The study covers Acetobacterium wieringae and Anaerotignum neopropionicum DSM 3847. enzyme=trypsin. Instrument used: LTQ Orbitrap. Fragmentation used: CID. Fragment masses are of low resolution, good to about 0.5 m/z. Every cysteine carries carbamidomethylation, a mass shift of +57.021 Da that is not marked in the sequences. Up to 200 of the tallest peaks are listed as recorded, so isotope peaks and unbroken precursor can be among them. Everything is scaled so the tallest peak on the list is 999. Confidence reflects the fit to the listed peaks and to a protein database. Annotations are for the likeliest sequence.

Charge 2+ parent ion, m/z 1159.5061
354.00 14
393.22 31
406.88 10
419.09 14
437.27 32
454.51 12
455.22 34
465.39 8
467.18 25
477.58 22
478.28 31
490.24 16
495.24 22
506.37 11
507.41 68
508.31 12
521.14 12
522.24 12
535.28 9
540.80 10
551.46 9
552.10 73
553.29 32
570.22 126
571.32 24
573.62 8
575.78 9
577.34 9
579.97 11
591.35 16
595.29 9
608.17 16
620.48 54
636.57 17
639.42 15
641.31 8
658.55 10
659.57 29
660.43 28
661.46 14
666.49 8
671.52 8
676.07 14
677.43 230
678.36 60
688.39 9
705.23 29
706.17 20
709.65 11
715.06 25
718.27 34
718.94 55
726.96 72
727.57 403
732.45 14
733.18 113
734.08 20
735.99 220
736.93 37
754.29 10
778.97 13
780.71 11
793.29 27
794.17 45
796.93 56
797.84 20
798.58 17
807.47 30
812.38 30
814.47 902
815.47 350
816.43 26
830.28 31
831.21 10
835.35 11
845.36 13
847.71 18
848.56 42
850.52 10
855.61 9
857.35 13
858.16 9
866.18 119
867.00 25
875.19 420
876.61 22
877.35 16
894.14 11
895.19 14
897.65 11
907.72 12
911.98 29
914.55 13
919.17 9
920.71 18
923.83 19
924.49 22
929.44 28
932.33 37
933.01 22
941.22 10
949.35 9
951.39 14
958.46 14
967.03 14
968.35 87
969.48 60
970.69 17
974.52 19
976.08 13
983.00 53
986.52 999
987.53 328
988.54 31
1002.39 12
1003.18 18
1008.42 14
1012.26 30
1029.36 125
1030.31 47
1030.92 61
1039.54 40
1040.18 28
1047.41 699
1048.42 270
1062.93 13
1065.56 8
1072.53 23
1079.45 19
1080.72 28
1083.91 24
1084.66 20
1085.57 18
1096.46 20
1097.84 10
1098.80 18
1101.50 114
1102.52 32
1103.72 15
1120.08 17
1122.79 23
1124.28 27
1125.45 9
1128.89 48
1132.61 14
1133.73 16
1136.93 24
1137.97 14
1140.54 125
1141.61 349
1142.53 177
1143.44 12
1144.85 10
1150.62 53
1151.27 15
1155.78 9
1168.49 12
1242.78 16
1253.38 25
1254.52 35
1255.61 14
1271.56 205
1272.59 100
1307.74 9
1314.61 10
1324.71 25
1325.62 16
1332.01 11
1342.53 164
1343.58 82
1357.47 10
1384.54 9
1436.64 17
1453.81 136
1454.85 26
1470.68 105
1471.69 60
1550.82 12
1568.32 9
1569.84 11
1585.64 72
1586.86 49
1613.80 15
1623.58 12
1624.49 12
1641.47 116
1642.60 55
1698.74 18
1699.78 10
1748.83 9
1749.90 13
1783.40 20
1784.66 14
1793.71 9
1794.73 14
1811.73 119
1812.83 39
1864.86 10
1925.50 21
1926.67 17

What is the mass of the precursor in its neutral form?
It comes to 2316.998 Da, via (m/z − 1.00728) × 2.

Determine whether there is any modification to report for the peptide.
The answer is yes: cyclisation to pyroglutamate on the N-terminus.

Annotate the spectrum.
- 393.22: y(3)
- 507.41: y(4)
- 620.48: y(5)
- 677.43: y(6)
- 814.47: y(7)
- 929.44: y(8)
- 986.52: y(9)
- 1101.50: y(10)
- 1271.56: y(12)
- 1342.53: y(13)
- 1470.68: y(14)
- 735.99: y(14)(2+)
- 1585.64: y(15)
- 875.19: y(16)(2+)
- 983.00: y(18)(2+)
- 1039.54: y(19)(2+)
- 455.22: b(4)
- 570.22: b(5)
- 733.18: b(6)
- 1047.41: b(9)
- 1641.47: b(15)
- 1811.73: b(17)
- 968.35: y(9)-H2O
- 1140.54: y(11)-H2O
- 1254.52: y(12)-NH3
- 1324.71: y(13)-H2O
- 866.18: y(16)-H2O(2+)
- 437.27: b(4)-H2O
- 552.10: b(5)-H2O
- 830.28: b(7)-H2O
- 1029.36: b(9)-H2O
- 705.23: a(6)
- 1150.62: precursor-H2O(2+)
- 508.31: y(4) isotope
- 571.32: b(5) isotope
- 678.36: y(6) isotope
- 734.08: b(6) isotope
- 815.47: y(7) isotope
- 987.53: y(9) isotope
- 1048.42: b(9) isotope
- 1102.52: y(10) isotope
- 1255.61: y(12)-NH3 isotope
- 1272.59: y(12) isotope
- 1325.62: y(13)-H2O isotope
- 1343.58: y(13) isotope
- 1471.69: y(14) isotope
- 1642.60: b(15) isotope
- 1812.83: b(17) isotope

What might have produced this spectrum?
[-17.0265]-QELTDYDQAIGDGDHGINMSR - very strong, 99%

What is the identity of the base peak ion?
Peak m/z 986.52 -> y(9): the last 9 residues (GDHGINMSR), charge 1+.

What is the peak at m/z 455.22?
m/z 455.22 is labelled b(4), which refers to the first 4 residues (QELT), charge 1+.